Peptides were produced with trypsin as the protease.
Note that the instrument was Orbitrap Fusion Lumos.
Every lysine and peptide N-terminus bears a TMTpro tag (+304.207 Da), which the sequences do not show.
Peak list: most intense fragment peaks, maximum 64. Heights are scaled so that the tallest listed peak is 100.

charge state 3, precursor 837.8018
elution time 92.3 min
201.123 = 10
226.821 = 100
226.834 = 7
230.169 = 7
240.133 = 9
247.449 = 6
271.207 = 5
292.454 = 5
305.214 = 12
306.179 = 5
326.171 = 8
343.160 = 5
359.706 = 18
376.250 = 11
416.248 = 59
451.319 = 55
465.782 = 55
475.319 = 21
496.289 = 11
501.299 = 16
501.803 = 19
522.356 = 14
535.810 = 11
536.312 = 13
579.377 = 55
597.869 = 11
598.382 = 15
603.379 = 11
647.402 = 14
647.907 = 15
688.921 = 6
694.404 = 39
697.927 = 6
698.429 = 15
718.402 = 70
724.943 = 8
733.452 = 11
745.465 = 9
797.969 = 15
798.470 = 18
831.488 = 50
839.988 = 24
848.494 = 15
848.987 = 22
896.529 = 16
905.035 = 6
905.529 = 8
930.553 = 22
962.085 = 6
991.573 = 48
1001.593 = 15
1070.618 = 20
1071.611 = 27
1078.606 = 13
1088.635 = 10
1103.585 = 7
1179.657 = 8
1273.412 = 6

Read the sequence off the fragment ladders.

Neutral mass 2510.384 Da (precursor m/z 837.8018, 3+).

y series from the C-terminal end, starting value H2O + H+ (19.018):
y1 451.319: +432.301 = K(+304.21)
y2 522.356: +71.037 = A
y3 579.377: +57.021 = G
y4 694.404: +115.027 = maybe D
y 991.573: +297.169 = a gap of unknown composition
y 1078.606: +87.033 = S
y 1179.657: +101.051 = T
Step from the final y ion to the whole peptide (MH+): 1331.73 = a gap of unknown composition

Stepping through the b ions from the N-terminus, beginning from a proton (1.007):
b1 376.250: +375.243 = A with the terminal +304.21
b2 475.319: +99.069 = V
b3 603.379: +128.060 = Q
b4 718.402: +115.023 = D
b5 831.488: +113.086 = L/I
b6 930.553: +99.065 = V
b7 1001.593: +71.040 = A

From b 1001.593, y 1179.657 and the neutral mass: 331.15 = a gap of unknown composition

Result: AVQDLVA<gap 331.15>TS<gap 297.169><gap 115.027>GAK, incomplete where a mass is shown. I and L are not distinguished.

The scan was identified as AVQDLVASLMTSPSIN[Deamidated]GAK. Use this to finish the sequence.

SLM accounts for the 331.15 gap (calc. 331.157).
PSI accounts for the 297.169 gap (calc. 297.169).
N[Deamidated] accounts for the 115.027 gap (calc. 115.027).
Peptide mass: 2510.391 Da (calculated).

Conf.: very high
Peaks accounted for: int. SL (201.123), cleaved tag (305.214), int. VQD (343.160), b1 (376.250), y1 (451.319), b2 (475.319), y7 2+ (496.289), y2 (522.356), y3 (579.377), b3 (603.379), y4 (694.404), b4 (718.402), b5 (831.488), b6 (930.553), y7 (991.573), b7 (1001.593), b8-H2O (1070.618), y8 (1078.606), y9 (1179.657)